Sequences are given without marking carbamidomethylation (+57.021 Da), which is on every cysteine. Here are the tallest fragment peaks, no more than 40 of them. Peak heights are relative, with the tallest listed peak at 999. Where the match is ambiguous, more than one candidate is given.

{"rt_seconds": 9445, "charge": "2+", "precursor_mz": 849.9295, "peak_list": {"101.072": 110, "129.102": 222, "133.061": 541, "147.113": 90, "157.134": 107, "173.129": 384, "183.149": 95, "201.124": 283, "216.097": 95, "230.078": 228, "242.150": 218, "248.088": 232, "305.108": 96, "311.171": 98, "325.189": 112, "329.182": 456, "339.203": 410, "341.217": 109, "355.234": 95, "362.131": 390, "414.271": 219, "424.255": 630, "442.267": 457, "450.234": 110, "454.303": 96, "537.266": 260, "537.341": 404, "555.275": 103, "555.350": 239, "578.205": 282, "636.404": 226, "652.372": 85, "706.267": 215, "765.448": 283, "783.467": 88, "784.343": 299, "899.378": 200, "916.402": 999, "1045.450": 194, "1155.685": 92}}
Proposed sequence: TVAGIIVEPIQSEGGDN - very high, 99%
Precursor error: -1.6 ppm
Explained intensity: 84%
From protein: 4-aminobutyrate aminotransferase, mitochondrial (ABAT, P80404)
Protein positions: 286-302
Taxon: Homo sapiens
Observed mass: 1697.844 Da
What each peak is:
  101.072 Q immonium
  133.061 y1
  173.129 a2
  201.124 b2
  216.097 QS internal
  230.078 y2-H2O
  242.150 IQ internal
  248.088 y2
  305.108 y3
  311.171 b4-H2O
  329.182 b4
  339.203 PIQ internal
  341.217 VAGI internal
  355.234 AGII internal
  362.131 y4
  414.271 a5
  424.255 b5-H2O
  442.267 b5
  537.341 b6-H2O
  555.275 PIQSE internal
  555.350 b6
  578.205 y6
  636.404 b7-H2O
  706.267 y7
  765.448 b8-H2O
  783.467 b8
  899.378 y9-NH3
  916.402 y9
  1045.450 y10

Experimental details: Species: Homo sapiens. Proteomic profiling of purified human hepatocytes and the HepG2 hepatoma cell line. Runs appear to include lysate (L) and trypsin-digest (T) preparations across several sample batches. Sample conditions: method: Q Exactive, LC-MS/MS. Dissociation method: HCD.